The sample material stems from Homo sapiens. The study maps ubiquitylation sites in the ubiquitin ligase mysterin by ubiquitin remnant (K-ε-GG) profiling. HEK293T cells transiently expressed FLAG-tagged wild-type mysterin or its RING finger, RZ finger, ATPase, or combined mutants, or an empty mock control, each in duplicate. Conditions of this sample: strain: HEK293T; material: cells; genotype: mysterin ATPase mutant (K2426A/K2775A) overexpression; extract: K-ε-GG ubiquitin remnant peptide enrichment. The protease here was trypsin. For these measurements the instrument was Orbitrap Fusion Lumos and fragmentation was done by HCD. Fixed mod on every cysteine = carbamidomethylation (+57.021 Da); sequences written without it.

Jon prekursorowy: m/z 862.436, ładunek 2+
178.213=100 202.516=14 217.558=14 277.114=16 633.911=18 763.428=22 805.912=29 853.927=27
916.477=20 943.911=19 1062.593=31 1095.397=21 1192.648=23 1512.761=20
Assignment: NPSSFEGK(+114.04)GPLSYVK (about even)
Identified fragments:
178.213=100[?] 202.516=14[?] 217.558=14[?] 277.114=16[?] 633.911=18[?] 763.428=22[y7] 805.912=29[?] 853.927=27[precursor-NH3++]
916.477=20[?] 943.911=19[?] 1062.593=31[y9] 1095.397=21[?] 1192.648=23[?] 1512.761=20[y13]